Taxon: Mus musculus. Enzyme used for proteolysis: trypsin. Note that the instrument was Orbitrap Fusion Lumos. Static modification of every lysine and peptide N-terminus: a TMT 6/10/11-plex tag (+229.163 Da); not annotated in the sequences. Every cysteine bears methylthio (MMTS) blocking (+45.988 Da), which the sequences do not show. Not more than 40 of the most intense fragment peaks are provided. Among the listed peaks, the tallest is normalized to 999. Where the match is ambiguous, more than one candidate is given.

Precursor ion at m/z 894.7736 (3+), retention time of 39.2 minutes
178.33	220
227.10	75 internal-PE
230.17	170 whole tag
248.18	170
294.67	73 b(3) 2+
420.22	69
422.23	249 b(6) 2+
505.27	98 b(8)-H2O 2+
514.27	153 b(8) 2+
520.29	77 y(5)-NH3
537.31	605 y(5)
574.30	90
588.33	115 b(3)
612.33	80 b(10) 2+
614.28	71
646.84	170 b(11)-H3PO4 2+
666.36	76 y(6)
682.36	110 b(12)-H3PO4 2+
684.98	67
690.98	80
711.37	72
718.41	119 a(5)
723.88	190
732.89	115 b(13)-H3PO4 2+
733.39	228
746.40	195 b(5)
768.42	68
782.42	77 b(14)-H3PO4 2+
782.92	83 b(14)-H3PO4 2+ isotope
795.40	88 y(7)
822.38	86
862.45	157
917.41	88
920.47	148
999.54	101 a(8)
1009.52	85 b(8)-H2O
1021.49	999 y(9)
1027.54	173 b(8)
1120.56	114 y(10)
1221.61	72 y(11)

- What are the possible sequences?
  RSDSAPPSPVS[Phospho]ATVPEEEPPAPR - 98%

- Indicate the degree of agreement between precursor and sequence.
  Theoretical m/z = 894.7706, thus error = +3.3 ppm.

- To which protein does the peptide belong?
  Junctophilin-2 (Jph2, Q9ET78), residues 590 to 612.